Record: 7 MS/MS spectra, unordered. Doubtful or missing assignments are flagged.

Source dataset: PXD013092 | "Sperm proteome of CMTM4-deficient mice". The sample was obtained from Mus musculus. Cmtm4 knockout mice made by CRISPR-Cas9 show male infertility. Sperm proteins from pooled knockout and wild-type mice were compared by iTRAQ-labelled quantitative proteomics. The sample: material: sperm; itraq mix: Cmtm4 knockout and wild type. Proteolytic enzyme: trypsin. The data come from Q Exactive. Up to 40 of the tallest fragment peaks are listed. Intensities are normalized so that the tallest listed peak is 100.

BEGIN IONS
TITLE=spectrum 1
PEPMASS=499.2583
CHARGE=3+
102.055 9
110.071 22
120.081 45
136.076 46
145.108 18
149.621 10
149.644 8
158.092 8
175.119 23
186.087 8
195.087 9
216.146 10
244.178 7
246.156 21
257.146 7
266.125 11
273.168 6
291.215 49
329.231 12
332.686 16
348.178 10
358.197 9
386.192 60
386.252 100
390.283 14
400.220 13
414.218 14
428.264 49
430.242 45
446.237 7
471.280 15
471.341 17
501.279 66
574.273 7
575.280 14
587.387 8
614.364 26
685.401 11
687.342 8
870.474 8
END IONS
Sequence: unassigned

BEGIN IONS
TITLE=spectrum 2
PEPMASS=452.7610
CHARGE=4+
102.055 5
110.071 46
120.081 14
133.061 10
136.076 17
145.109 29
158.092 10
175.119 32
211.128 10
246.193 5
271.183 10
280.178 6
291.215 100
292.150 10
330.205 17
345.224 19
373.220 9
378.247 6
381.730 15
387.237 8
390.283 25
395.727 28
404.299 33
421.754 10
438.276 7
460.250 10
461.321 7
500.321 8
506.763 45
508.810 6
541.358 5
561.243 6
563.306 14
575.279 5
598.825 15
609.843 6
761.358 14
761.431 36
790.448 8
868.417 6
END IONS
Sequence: no reliable match

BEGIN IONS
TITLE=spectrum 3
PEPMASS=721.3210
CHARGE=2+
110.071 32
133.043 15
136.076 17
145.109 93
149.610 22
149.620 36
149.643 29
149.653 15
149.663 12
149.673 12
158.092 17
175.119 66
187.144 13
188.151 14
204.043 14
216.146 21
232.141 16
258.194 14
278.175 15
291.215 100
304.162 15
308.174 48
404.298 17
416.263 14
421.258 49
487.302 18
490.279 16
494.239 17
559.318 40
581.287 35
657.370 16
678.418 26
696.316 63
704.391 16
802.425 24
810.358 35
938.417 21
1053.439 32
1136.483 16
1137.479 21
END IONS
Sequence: none found

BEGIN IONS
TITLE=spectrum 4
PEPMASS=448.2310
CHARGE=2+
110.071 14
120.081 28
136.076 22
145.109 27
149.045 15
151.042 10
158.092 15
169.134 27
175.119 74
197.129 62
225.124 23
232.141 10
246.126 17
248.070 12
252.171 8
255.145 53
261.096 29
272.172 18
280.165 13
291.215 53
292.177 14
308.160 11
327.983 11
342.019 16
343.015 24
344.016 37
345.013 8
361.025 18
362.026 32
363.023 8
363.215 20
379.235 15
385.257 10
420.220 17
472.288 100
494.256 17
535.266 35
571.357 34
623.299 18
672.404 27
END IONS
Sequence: not identified

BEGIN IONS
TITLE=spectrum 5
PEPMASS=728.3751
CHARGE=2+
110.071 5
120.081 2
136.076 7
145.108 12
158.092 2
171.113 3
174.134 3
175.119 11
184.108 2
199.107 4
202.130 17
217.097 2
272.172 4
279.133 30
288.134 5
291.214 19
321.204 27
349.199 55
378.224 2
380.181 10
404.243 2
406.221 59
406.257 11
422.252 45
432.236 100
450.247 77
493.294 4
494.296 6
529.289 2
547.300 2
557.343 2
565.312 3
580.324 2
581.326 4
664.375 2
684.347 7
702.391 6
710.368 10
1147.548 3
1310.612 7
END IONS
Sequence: no confident match

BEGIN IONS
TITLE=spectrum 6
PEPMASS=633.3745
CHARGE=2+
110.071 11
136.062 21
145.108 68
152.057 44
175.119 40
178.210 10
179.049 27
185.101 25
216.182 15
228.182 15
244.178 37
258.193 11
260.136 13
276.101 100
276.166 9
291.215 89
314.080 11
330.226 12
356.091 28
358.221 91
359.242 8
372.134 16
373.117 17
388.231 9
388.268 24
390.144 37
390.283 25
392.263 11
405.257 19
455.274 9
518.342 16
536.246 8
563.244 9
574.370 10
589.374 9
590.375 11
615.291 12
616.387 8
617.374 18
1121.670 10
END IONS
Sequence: unidentified

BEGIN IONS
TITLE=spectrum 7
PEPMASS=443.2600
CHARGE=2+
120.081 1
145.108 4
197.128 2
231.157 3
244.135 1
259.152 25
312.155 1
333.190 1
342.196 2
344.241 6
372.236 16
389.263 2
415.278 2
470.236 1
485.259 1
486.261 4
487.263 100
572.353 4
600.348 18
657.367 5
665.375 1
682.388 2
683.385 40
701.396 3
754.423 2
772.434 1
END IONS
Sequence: no peptide assigned